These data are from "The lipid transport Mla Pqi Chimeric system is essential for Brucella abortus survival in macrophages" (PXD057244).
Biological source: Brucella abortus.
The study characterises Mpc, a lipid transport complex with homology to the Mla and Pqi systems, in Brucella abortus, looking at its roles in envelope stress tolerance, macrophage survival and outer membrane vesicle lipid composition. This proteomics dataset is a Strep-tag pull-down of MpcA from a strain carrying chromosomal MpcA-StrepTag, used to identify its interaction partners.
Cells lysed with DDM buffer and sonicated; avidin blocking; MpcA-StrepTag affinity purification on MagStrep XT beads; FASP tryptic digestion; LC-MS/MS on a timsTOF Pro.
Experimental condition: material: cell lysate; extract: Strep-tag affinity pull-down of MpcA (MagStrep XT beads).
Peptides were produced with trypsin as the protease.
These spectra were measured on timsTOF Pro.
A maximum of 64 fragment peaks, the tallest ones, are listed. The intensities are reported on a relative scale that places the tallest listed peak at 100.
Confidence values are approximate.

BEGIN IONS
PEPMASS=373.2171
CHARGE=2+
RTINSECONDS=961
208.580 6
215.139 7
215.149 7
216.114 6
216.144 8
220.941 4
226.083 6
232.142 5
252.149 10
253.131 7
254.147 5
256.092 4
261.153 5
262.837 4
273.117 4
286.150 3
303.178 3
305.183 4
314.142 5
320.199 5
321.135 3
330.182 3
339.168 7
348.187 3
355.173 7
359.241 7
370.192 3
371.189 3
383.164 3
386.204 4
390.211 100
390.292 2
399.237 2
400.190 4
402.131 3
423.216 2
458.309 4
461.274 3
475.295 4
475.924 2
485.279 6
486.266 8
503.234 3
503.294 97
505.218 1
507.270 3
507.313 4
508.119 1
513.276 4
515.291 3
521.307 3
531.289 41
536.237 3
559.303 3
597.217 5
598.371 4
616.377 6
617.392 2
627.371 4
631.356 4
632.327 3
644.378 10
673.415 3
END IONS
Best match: ELLSAGR, probability 90%
Calculated mass: 744.4130 Da
Precursor error: +8.9 ppm
Matched intensity: 50%
Cleavages seen: 5 of 6
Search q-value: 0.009
Organism: Brucella abortus
Observed mass: 744.420 Da
Order not shown by the fragments: G6-R7
Fragment ions: 232.14 y(2), 303.18 y(3), 390.21 y(4), 503.29 y(5), 252.15 y(5)++, 616.38 y(6), 286.15 y(3)-NH3, 485.28 y(5)-H2O, 486.27 y(5)-NH3, 598.37 y(6)-H2O, 215.14 a(2)